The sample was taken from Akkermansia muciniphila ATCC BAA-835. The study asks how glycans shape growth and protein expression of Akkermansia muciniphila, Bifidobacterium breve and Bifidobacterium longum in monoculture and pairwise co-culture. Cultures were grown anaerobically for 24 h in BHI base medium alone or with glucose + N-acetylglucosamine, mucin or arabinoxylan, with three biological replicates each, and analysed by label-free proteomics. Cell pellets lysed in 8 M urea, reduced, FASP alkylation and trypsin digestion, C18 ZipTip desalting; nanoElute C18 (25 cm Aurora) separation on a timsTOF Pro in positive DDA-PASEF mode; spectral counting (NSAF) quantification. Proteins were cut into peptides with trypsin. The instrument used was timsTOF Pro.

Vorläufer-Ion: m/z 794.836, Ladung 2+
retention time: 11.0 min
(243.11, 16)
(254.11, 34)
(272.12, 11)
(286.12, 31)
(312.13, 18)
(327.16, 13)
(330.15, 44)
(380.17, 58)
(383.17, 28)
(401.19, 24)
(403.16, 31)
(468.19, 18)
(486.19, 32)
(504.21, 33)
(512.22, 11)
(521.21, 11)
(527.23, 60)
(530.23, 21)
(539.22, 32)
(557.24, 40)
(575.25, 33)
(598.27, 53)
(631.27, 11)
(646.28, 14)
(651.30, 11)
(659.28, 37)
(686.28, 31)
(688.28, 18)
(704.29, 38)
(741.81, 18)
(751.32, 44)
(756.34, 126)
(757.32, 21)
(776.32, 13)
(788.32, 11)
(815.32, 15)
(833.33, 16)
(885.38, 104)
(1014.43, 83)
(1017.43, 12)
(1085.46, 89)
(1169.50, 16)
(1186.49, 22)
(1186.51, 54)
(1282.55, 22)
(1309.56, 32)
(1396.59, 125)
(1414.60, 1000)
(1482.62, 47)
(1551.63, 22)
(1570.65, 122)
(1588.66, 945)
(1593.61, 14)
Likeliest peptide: SSPMTAEEGTAFHHS
Posterior probability: 99%
PTMs: none; Calculated monoisotopic mass: 1587.6624 Da; Explained intensity: 83%; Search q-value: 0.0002; Protein: Glutamate decarboxylase (Amuc_0372, B2UN99); Observed mass: 1587.657 Da; Specificity: one end was not made by the enzyme; Order not fixed by the main ion series: G9-T10, H14-S15
Peak identities:
y2	243.11
y3	380.17
y4	527.23
y5	598.27
y7	756.34
y8	885.38
y9	1014.43
y10	1085.46
y11	1186.51
y12(2+)	659.28
y13	1414.60
y14(2+)	751.32
b3	272.12
b4	403.16
b5	504.21
b6	575.25
b7	704.29
b8	833.33
y13-H2O	1396.59
b3-H2O	254.11
b6-H2O	557.24
b7-H2O	686.28
b8-H2O	815.32
precursor	1588.66
int. PMT	330.15
int. PMTA	401.19